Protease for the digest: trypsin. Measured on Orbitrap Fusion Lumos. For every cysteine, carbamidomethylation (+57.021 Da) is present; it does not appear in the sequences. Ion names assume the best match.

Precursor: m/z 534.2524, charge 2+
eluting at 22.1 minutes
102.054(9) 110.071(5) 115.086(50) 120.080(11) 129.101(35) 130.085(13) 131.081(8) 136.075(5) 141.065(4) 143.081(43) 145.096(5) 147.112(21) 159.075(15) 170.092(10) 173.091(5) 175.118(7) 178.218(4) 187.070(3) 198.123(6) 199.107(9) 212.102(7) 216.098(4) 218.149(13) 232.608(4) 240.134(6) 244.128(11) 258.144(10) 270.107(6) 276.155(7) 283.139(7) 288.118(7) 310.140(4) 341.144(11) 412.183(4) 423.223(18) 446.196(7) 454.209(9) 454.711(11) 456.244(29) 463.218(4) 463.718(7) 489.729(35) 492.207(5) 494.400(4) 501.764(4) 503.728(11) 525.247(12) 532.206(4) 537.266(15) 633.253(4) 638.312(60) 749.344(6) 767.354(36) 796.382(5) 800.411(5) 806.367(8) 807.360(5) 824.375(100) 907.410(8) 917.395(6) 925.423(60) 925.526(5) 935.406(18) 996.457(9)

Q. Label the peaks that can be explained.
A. 147.11 [y1 +K], 276.16 [y2 +E], 423.22 [y3 +F], 537.27 [y4 +N], 638.31 [y5 +T], 767.35 [y6 +E], 824.38 [y7 +G], 925.42 [y8 +T], 463.22 [y8²⁺], 996.46 [y9 +A], 143.08 [b2 +AA], 244.13 [b3 +T], 129.10 [y1-H2O], 130.09 [y1-NH3], 258.14 [y2-H2O], 749.34 [y6-H2O], 806.37 [y7-H2O], 907.41 [y8-H2O], 454.21 [y8-H2O²⁺], 489.73 [y9-H2O²⁺], 283.14 [b4-H2O], 412.18 [b5-H2O], 115.09 [a2], 525.25 [prec-H2O²⁺], 131.08 [internal-TG-CO], 141.07 [internal-TG-H2O], 145.10 [internal-AT-CO], 159.08 [internal-TG], 173.09 [internal-AT], 187.07 [internal-GE], 216.10 [internal-TN], 270.11 [internal-TGE-H2O], 288.12 [internal-TGE], 492.21 [internal-ETNF], 102.05 [imm. E], 120.08 [imm. F]

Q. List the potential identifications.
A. AATGETNFEK
Certainty: very high

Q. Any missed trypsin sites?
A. It has none.

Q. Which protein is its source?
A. Ketol-acid reductoisomerase (NADP(+)) (ilvC, A5FFY3), residues 332 to 341.

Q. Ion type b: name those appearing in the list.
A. b2 and b3.

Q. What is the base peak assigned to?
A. Assignment for m/z 824.375: y7, i.e. the last 7 residues (GETNFEK), charge 1+.